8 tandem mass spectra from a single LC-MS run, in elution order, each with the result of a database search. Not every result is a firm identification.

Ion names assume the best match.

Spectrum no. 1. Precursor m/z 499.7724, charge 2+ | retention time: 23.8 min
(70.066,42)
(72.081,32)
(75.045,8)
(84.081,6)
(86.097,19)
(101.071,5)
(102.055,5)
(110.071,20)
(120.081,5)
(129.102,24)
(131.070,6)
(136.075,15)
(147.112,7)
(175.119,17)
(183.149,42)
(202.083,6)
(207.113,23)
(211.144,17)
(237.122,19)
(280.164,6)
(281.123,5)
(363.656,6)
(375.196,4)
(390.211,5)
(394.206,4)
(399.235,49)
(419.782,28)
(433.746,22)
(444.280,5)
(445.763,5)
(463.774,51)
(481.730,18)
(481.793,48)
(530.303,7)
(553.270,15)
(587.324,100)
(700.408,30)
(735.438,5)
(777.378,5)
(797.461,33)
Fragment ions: y1 175.119 | y4 530.303 | y5 587.324 | y6 700.408 | y7 797.461 | y7²⁺ 399.235 | b3 202.083 | y8-H2O²⁺ 433.746 | b4-H2O 281.123 | b5-H2O 394.206 | internal-PI-CO 183.149 | internal-PI 211.144 | imm. P 70.066 | imm. L/I 86.097 | imm. Q 101.071
Possible sequences:
1. GGSPIGNQLR - 99%

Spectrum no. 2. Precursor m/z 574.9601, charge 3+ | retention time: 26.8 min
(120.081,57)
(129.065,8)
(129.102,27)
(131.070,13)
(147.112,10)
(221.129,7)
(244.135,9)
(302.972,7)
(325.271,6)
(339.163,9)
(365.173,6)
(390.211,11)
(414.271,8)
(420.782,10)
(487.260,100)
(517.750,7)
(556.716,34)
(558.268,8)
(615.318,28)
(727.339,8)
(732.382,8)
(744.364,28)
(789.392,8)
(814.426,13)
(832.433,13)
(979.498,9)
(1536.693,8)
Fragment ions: y3 390.211 | y4 487.260 | y4²⁺ 244.135 | y5 615.318 | y6 744.364 | b4 414.271 | b8 832.433 | b9 979.498 | y6-NH3 727.339 | b8-H2O 814.426 | imm. F 120.081
Possible sequences:
1. KSVVSTETFEQPSQR - 90%

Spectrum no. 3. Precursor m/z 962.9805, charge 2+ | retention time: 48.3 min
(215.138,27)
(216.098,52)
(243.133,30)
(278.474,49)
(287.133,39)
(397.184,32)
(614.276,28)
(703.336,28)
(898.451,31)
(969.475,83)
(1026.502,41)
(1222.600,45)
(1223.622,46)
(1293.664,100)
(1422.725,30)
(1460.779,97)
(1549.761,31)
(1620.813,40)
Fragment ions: y10 703.336 | b2 243.133 | b8 898.451 | b9 969.475 | b10 1026.502 | b12 1222.600 | b13 1293.664 | b17 1549.761 | b18 1620.813 | y4-H2O 287.133 | a2 215.138 | internal-ASG 216.098
Possible sequences:
1. EILSGFHNAGPVAGAGAASGAA - 90%

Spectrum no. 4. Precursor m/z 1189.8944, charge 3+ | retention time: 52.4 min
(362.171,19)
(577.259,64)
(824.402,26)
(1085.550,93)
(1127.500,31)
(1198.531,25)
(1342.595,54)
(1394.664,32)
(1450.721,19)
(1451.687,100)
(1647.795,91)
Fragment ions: y10 1127.500 | y11 1198.531 | y13 1394.664 | y14 1451.687 | y16 1647.795 | y16²⁺ 824.402 | b11 1342.595 | internal-PYT 362.171 | internal-PYTSQ 577.259
Possible sequences:
1. YAPNYQQSYQVPYTSQPVGPVAGNSSYQSQTR picked at isotope +2 - 60%

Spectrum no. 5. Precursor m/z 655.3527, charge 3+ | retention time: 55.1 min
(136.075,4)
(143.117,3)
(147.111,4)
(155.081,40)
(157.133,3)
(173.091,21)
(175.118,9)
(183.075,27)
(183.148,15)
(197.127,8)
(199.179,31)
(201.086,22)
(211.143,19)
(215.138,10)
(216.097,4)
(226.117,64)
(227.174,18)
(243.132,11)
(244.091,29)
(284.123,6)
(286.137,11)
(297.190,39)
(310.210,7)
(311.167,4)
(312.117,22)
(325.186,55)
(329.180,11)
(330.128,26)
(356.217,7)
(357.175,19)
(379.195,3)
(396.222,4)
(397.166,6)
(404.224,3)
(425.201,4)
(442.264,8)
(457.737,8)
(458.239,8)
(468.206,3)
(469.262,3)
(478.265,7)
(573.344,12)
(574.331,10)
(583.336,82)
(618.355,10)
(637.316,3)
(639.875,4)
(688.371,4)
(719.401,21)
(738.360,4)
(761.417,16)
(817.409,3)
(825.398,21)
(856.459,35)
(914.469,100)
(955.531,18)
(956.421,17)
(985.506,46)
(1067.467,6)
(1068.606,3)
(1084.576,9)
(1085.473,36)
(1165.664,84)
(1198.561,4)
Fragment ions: y1 175.118 | y4 404.224 | y6 618.355 | y7 719.401 | y8 856.459 | y9 955.531 | y9²⁺ 478.265 | y10 1068.606 | y11 1165.664 | y11²⁺ 583.336 | y12²⁺ 639.875 | y15²⁺ 761.417 | b2 201.086 | b3 330.128 | y9-H2O²⁺ 469.262 | y11-H2O²⁺ 574.331 | b2-H2O 183.075 | b3-H2O 312.117 | b4-H2O 425.201 | a2 173.091 | internal-GDA 244.091 | internal-LGD 286.137 | internal-PIV 310.210 | internal-LGDA 357.175
Possible sequences:
1. EAELGDAIPIVHTTIAGTR - 99%

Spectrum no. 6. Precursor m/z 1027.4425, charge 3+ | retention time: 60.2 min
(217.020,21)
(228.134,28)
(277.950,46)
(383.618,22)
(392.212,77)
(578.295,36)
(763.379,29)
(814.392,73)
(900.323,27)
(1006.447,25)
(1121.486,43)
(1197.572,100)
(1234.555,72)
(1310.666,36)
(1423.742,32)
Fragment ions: y4 392.212 | y5 578.295 | y7 763.379 | y9 1006.447 | y10 1121.486 | y11 1234.555 | b2 228.134 | b7 814.392
Possible sequences:
1. NLETDQLPEEDEENGMLDNENAWGSTK picked at isotope +2 - 65%
2. NLETDQLPEEDEEN[+0.9840]GMLDNENAWGSTK picked at isotope +1 - 25%

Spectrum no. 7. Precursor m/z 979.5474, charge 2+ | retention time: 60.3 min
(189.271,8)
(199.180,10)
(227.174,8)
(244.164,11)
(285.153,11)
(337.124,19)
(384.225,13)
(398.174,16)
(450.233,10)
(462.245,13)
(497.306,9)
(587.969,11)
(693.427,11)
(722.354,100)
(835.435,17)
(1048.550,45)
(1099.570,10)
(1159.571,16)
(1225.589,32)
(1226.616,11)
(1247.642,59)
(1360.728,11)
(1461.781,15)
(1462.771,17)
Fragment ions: y3 398.174 | y6 722.354 | y7 835.435 | y10 1048.550 | y12 1247.642 | y13 1360.728 | y14 1461.781 | b2 227.174 | b5 497.306 | y11-NH3 1159.571 | b7-H2O 693.427 | a2 199.180 | internal-LGN 285.153 | internal-LGNV 384.225 | internal-PNIH 462.245
Possible sequences:
1. LLGNVTIAQGGVLPNIHQN - 90%

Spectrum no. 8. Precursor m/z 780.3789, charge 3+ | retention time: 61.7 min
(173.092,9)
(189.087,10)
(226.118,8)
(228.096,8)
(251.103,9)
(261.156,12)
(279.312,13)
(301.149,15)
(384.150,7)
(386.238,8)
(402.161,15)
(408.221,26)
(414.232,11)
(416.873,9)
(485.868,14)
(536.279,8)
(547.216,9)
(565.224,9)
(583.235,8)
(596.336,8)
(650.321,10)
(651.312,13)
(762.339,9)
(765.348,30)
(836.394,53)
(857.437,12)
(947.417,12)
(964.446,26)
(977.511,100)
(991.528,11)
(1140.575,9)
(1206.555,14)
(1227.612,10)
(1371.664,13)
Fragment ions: y2 261.156 | y3 408.221 | y4 536.279 | y5 651.312 | y6 765.348 | y7 836.394 | y8 964.446 | y10 1206.555 | b2 173.092 | b3 301.149 | b4 414.232 | b8 857.437 | y8-NH3 947.417 | b6-H2O 596.336 | a4 386.238
Possible sequences:
1. TAQLSLQDYLNQQANN[+0.9840]QFNK - 50%
2. TAQLSLQDYLNQQAN[+0.9840]NQFNK - 45%

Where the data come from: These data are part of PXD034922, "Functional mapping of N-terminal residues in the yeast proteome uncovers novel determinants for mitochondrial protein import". Organism of origin: Saccharomyces cerevisiae. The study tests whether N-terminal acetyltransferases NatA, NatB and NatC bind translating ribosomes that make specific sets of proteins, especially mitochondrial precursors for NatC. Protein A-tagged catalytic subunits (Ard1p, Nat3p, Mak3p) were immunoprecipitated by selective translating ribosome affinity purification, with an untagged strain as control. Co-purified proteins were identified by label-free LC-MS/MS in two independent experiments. Sample conditions: strain: BY4741; material: cells; genotype: NAT3-protein A tagged; treatment: bait Nat3p (NatB); extract: IgG affinity purification of translating ribosomes (sel-TRAP). Digested with trypsin. Recorded with HCD fragmentation (instrument: Q Exactive).